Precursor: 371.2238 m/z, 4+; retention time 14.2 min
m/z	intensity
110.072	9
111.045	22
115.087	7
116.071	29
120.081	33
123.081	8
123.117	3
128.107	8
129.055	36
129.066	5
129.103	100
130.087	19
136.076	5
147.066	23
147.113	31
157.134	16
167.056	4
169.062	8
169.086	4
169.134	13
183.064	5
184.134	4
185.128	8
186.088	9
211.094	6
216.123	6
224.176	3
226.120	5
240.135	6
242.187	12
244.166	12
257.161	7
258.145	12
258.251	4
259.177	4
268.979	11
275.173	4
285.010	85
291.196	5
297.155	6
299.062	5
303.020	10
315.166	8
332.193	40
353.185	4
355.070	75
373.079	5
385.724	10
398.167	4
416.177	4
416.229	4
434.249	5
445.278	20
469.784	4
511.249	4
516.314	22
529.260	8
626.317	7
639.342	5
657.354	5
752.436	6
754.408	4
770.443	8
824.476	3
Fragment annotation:
m/z 147.113: y1
m/z 275.173: y2
m/z 332.193: y3
m/z 445.278: y4
m/z 516.314: y5
m/z 242.187: b2
m/z 770.443: b7
m/z 385.724: b7^2
m/z 434.249: b8^2
m/z 129.103: y1-H2O
m/z 130.087: y1-NH3
m/z 257.161: y2-H2O
m/z 258.145: y2-NH3
m/z 315.166: y3-NH3
m/z 224.176: b2-H2O
m/z 169.134: b3-H2O^2
m/z 752.436: b7-H2O
m/z 416.177: internal KDGD
Possible sequences:
1. IKIKDGDPVALGQK, 99%
PTMs: none | Elemental formula: C66H116N18O20 | Calculated mass: 1480.8613 Da | Bond coverage: 8 of 13 | Source protein: DNA-directed RNA polymerase subunit beta' (rpoC, A0A0K2G9J9) | Residues: 997-1010 | Observed mass: 1480.866 Da

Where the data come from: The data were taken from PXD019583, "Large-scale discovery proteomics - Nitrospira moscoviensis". Source organism: Nitrospira moscoviensis. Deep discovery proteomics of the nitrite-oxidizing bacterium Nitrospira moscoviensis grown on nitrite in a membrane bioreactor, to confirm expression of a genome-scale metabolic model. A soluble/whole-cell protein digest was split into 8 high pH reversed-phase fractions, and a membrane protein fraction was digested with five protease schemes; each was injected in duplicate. The digestion used trypsin. The spectra were recorded on Q Exactive.